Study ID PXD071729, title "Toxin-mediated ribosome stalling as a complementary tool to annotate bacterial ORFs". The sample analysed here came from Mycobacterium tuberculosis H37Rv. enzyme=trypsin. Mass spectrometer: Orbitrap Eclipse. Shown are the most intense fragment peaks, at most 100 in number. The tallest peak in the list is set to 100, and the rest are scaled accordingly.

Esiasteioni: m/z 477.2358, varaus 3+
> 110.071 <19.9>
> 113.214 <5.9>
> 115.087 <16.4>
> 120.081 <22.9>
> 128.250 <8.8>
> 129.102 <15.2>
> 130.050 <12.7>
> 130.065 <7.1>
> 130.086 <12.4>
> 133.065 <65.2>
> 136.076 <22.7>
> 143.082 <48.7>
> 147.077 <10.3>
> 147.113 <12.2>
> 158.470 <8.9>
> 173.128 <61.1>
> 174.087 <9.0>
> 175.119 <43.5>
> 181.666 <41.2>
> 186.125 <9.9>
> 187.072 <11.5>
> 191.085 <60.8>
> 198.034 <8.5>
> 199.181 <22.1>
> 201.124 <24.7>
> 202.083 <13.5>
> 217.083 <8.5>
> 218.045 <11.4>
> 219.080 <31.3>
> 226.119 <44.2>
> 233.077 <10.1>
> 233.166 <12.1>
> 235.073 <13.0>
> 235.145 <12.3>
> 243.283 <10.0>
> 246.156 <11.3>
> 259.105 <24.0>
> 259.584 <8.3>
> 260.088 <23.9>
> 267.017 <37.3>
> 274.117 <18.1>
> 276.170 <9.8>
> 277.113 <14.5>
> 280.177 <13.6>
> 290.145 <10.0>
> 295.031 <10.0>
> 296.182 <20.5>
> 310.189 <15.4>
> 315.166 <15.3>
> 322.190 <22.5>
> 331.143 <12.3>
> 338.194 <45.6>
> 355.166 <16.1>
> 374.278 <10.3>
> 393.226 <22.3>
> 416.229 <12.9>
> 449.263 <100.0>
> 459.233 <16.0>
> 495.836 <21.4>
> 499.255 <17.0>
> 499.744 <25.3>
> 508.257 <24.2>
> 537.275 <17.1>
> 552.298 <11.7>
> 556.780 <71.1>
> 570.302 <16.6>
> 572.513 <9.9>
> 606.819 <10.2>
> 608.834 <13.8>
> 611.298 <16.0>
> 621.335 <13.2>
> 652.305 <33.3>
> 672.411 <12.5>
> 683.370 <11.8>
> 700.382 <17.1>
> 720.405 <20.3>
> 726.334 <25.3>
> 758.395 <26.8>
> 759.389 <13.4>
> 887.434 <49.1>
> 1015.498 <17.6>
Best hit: SMVPQEHLDFAR (99%)
PTMs: none; Chemical formula: C62H96N18O19S; Theoretical neutral mass: 1428.6820 Da; Mass error: +2.5 ppm; Share of listed intensity explained: 25%; Cleavages seen: 10 of 11; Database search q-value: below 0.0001; Protein match: Uncharacterized protein (Rv1894c, O07738); Stretches of unproven order: S1-M2
Peak identities: [(556.780, "y9^2+"), (191.085, "a2"), (887.434, "y7"), (175.119, "y1"), (219.080, "b2"), (758.395, "y6"), (499.744, "y8-17^2+"), (508.257, "y4"), (120.081, "imm F"), (393.226, "y3"), (110.071, "imm H"), (1015.498, "y8"), (621.335, "y5"), (246.156, "y2")]